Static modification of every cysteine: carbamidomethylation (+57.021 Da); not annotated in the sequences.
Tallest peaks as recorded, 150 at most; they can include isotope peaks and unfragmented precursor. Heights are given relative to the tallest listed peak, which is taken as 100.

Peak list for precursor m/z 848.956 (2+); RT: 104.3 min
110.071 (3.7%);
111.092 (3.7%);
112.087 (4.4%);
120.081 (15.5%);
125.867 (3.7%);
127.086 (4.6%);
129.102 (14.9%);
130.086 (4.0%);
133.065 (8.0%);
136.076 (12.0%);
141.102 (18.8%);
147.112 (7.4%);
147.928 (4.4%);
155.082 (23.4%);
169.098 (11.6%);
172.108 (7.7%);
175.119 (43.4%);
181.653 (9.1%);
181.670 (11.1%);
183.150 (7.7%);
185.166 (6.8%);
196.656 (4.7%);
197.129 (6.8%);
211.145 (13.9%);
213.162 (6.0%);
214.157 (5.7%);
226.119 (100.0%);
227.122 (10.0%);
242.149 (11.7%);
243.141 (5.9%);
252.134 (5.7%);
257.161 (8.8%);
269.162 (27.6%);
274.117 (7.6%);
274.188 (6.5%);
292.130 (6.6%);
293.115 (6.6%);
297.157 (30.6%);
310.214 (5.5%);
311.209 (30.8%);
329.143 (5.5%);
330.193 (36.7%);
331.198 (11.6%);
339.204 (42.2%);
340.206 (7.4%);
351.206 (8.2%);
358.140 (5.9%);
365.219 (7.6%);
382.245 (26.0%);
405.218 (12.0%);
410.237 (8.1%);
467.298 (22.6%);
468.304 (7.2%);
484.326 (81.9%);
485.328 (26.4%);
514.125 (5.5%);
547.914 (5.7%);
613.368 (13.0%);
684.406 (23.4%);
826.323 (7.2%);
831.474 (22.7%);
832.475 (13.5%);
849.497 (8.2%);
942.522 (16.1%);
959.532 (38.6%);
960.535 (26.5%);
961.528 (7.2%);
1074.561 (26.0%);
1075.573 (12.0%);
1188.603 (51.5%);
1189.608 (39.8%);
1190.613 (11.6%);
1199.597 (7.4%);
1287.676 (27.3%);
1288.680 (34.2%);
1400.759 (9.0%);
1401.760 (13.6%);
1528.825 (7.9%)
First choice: APGALVNDQFAEPLVR
Estimated probability: 0.99
Other contenders: none
Modified residues: none
Monoisotopic mass: 1695.8944 Da
Intensity explained: 76%
Bonds covered: 13 of 15
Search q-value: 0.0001
Taxon: Mycobacterium tuberculosis
Measured neutral mass: 1695.897 Da
Residues the ladder does not order: A1-P2, P13-L14
Assignments: {"175.119": "y1", "274.188": "y2", "484.326": "y4", "613.368": "y5", "684.406": "y6", "831.474": "y7", "959.532": "y8", "1074.561": "y9", "1188.603": "y10", "1287.676": "y11", "1400.759": "y12", "1528.825": "y14", "169.098": "b2", "226.119": "b3", "297.157": "b4", "410.237": "b5", "257.161": "y2-NH3", "467.298": "y4-NH3", "141.102": "a2", "269.162": "a4", "382.245": "a5", "127.086": "PG-CO internal", "155.082": "PG internal", "183.150": "PL-CO internal", "185.166": "LV-CO internal", "211.145": "PL internal", "213.162": "LV internal", "242.149": "GAL internal", "310.214": "PLV internal", "339.204": "PGAL internal", "358.140": "NDQ internal", "112.087": "imm. R-NH3", "120.081": "imm. F", "227.122": "b3 isotope", "340.206": "PGAL internal isotope", "468.304": "y4-NH3 isotope", "485.328": "y4 isotope", "832.475": "y7 isotope", "960.535": "y8 isotope", "1075.573": "y9 isotope", "1189.608": "y10 isotope", "1190.613": "y10 2nd isotope", "1288.680": "y11 isotope", "1401.760": "y12 isotope"}

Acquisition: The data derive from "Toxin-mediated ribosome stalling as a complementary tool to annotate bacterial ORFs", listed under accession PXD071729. Derived from Mycobacterium tuberculosis H37Rv. Digestion protease: trypsin. What were the spectra measured on? Orbitrap Eclipse.